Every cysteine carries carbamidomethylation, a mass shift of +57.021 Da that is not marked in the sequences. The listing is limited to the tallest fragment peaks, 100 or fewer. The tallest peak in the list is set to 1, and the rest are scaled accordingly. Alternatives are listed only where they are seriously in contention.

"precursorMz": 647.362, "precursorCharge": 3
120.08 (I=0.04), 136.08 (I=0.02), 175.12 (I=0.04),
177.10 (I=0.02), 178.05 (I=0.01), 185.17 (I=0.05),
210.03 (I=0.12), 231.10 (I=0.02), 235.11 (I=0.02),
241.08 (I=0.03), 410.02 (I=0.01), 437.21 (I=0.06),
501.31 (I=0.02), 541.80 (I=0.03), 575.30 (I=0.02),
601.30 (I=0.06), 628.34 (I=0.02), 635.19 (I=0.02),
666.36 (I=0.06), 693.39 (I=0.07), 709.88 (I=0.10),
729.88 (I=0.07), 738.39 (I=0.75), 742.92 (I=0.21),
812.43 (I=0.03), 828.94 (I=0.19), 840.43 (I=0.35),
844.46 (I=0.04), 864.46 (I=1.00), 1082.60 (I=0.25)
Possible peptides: {"LVAGDVFRPPANSASLAVR": "90%"}
Formula: C86H142N26O25 | Calculated monoisotopic mass: 1939.0639 Da | Share of listed intensity explained: 50% | Bond coverage: 6 of 18 | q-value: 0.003 | From protein: Transmembrane 9 superfamily member (CHLRE_12g494350v5, A0A2K3D1S0) | Residues: 376-394 | Taxon: Chlamydomonas reinhardtii | Precursor neutral mass: 1939.064 Da | Order not fixed by the main ion series: L1-V2, G4-D5, F7-R8, P9-V18
Peak labels: y1 (175.12); y11 (1082.60); y11²⁺ (541.80); y13²⁺ (693.39); y14²⁺ (742.92); y16²⁺ (828.94); y17²⁺ (864.46); a2 (185.17); imm F (120.08)

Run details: Sampled organism(s): Chlamydomonas reinhardtii. Recorded for this sample: material: isolated lipid droplets; treatment: nitrogen starvation; genotype: abhd1-2 knockout. Proteins were digested with trypsin. Recorded on Q Exactive HF.